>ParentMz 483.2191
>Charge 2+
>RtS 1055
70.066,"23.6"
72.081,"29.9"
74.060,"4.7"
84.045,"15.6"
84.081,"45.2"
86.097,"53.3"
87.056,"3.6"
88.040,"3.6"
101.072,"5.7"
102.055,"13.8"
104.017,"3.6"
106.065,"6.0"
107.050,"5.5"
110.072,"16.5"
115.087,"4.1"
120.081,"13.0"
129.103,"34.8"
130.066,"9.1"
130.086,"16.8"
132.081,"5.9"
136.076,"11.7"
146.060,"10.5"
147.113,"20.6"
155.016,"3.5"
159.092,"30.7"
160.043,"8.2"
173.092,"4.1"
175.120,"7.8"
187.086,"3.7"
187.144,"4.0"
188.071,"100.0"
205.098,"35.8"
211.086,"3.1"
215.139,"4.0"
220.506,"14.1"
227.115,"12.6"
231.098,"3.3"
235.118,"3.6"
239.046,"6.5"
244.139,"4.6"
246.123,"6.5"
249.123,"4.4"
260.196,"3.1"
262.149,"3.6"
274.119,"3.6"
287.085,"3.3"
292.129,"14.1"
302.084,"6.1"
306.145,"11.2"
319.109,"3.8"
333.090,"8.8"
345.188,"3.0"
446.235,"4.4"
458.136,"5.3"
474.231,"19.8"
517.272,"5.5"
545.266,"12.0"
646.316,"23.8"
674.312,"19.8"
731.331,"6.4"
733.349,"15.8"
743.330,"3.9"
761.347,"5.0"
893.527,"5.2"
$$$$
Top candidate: SRTEAESW
Estimated confidence: 0.99
Formula: C40H60N12O16 | Error: -1.4 ppm | Measured neutral mass: 964.424 Da | Order not fixed by the main ion series: S1-R2
Peak assignments: 205.098 y1, 159.092 imm W, 646.316 a6, 674.312 b6, 474.231 b4, 733.349 a7, 84.045 imm E-18, 292.129 y2, 102.055 imm E, 227.115 b2-17, 545.266 b5, 517.272 a5, 761.347 b7, 74.060 imm T, 244.139 b2, 446.235 a4, 743.330 b7-18, 187.086 y1-18, 274.119 y2-18, 345.188 b3

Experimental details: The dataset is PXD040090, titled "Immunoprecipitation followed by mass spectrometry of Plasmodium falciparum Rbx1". Species of origin: Plasmodium falciparum 3D7. Interaction partners of the Plasmodium falciparum RING-box protein Rbx1 were identified by Myc-Trap immunoprecipitation from parasites episomally expressing myc-tagged PfRbx1. Wild type D10 parasites processed the same way served as the control, with three experiments each. Sample details: genotype: episomal PfRbx1-myc expression; treatment: Myc-Trap immunoprecipitation; extract: anti-Myc immunoprecipitate eluate. Digested with trypsin. The measurements used Q Exactive HF as the mass spectrometer and HCD for fragmentation.